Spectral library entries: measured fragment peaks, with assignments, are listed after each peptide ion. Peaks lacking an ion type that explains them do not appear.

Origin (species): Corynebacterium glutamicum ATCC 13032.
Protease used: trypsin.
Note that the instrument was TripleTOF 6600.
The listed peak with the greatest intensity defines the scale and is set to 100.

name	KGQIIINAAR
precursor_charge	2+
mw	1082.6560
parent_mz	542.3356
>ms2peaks
158.096,16 "y1-17"
175.119,55 "y1"
227.179,13 "internal-II"
246.158,16 "y2"
300.172,19 "y3-17"
314.185,14 "b3"
414.213,21 "y4-17"
431.237,34 "y4"
544.321,45 "y5"
657.401,83 "y6"
770.494,53 "y7"
898.552,23 "y8"
938.539,16 "y9-17"
955.573,100 "y9"
$$$$
Confidence: firm